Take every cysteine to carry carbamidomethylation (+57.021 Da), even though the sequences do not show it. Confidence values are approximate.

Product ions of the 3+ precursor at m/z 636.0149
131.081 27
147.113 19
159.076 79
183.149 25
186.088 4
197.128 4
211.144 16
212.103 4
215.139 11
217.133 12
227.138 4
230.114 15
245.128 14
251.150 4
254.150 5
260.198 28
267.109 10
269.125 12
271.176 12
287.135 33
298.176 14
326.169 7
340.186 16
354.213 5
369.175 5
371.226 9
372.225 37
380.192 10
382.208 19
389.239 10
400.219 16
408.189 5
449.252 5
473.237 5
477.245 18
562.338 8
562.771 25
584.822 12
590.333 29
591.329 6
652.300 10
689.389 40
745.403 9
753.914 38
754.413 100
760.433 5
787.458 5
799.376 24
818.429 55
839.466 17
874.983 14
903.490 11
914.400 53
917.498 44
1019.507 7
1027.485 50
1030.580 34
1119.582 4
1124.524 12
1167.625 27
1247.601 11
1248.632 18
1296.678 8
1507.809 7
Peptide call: TGAGLPLEHLVEGSGVELK
Estimated probability: 99%
Alternative assignments: n/a
Elemental formula: C84H140N22O28
Theoretical neutral mass: 1905.0207 Da
Precursor error: +1.1 ppm
Intensity explained: 55%
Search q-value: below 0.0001
Protein: Ankyrin repeat protein (SMACR_04900, A0A8S8ZRJ0)
Residues: 1319-1337
Stretches of unproven order: T1-G2, P6-L7, E8-H9, G13-V16
Peak assignments:
y1: 147.11
y2: 260.20
y3: 389.24
y7: 689.39
y8: 818.43
y9: 917.50
y10: 1030.58
y12: 1296.68
y14^2: 753.91
b2: 159.08
b3: 230.11
b4: 287.14
b5: 400.22
y3-H2O: 371.23
y14-NH3^2: 745.40
b3-H2O: 212.10
b4-H2O: 269.13
b5-H2O: 382.21
a2: 131.08
a5: 372.23
internal LP-CO: 183.15
internal GAG: 186.09
internal LP: 211.14
internal HL: 251.15
internal EH: 267.11
internal PLE: 340.19
internal LEH: 380.19
internal PLEH: 477.25
internal PLEHL: 590.33

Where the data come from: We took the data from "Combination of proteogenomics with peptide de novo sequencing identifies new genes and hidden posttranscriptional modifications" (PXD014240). Derived from Sordaria macrospora. Proteins were digested with trypsin.